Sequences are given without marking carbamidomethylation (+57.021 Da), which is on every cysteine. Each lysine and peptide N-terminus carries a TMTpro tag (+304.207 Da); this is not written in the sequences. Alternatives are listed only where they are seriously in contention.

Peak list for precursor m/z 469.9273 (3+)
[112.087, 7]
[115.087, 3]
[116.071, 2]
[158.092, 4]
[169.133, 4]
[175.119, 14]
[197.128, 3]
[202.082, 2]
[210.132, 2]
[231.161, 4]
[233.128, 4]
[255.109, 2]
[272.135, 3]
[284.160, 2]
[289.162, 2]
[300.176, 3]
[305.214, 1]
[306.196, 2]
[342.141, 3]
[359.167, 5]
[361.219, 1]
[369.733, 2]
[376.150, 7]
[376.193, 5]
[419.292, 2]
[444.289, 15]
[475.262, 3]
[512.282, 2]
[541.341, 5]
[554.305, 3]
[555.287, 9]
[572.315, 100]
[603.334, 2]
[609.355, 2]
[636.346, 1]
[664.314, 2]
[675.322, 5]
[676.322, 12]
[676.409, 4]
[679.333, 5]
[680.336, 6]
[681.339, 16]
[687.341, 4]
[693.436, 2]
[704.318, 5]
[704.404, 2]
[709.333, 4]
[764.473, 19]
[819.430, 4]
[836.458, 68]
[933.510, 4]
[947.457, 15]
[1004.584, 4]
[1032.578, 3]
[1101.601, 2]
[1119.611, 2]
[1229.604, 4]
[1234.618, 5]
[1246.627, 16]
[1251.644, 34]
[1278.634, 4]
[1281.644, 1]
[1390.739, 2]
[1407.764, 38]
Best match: RPYDPVSNR
Match probability: 0.99
Precursor error: +0.7 ppm | Share of listed intensity explained: 63% | Taxon: Python bivittatus
Ion assignments: 175.119: y(1), 289.162: y(2), 376.193: y(3), 475.262: y(4), 572.315: y(5), 687.341: y(6), 947.457: y(8), 231.161: b(1)++, 361.219: b(3)++, 836.458: b(4), 933.510: b(5), 1032.578: b(6), 1119.611: b(7), 158.092: y(1)-NH3, 272.135: y(2)-NH3, 359.167: y(3)-NH3, 554.305: y(5)-H2O, 555.287: y(5)-NH3, 541.341: b(2)-NH3, 704.404: b(3)-NH3, 819.430: b(4)-NH3, 1101.601: b(7)-H2O, 693.436: a(3), 1004.584: a(6), 1407.764: prec, 169.133: internal PV-CO, 197.128: internal PV, 202.082: internal SN, 284.160: internal PVS, 376.150: internal PYD, 112.087: immonium R-NH3, 305.214: tag ion

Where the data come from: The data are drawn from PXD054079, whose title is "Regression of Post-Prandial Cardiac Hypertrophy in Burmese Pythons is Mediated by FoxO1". Organism(s): Python bivittatus. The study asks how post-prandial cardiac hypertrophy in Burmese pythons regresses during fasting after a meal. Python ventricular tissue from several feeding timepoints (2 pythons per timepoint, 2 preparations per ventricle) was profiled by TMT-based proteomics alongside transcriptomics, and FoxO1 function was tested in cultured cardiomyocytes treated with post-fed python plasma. Recorded for this sample: material: heart ventricle tissue; mixed: pooled feeding timepoints (TMT multiplex). Enzymatic digestion was performed using trypsin. The experiment used Q Exactive HF-X as its mass spectrometer. Where isotope peaks gave a fragment's charge, it was converted to its singly charged m/z.